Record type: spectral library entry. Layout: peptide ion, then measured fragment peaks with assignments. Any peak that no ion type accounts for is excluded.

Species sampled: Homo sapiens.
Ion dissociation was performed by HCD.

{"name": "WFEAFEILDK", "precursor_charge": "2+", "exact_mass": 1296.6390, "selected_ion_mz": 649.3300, "mz_values": [1111.5583,964.5045,835.4601,764.4224,617.3530,488.3105,477.1988,461.2436,390.2029,375.2246,348.1560,334.1541,330.1447,306.1602,262.1398,159.0922,147.1131,130.0864,129.1025,120.0811,102.0556], "intensity_values": [8,12,12,10,7,21,17,11,15,33,42,8,7,38,37,99,35,26,42,100,14], "annotation": ["y9","y8","y7","y6","y5","y4","internal-EAFE","internal-AFEI","internal-FEI","y3","internal-FEA","b2","internal-FEA-H2O","a2","y2","immonium W","y1","y1-NH3","y1-H2O","immonium F","immonium E"]}
How sure: firm

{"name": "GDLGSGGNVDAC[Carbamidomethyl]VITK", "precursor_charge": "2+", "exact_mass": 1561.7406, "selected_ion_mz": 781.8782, "mz_values": [1277.6173,1220.5969,1133.5568,1076.5374,1019.5107,905.4746,806.4078,740.3253,691.3804,639.3037,630.3112,620.3414,469.2056,460.3127,446.1714,430.1902,412.1821,402.1946,361.2439,343.1597,286.1384,248.1605,230.1492,171.1124,147.1126,145.0608,130.0864,129.1022], "intensity_values": [34,38,65,33,19,43,100,11,43,11,13,28,10,15,13,17,14,11,46,14,20,63,6,13,31,12,14,27], "annotation": ["y13","y12","y11","y10","y9","y8","y7","b9-NH3","y6","y13²⁺","y13-H2O²⁺","y5","b6-H2O","y4","internal-VDAC[Carbamidomethyl]","b5","b5-H2O","a5","y3","b4","b3","y2","y2-H2O","internal-LG","y1","a2","y1-NH3","y1-H2O"]}
How sure: firm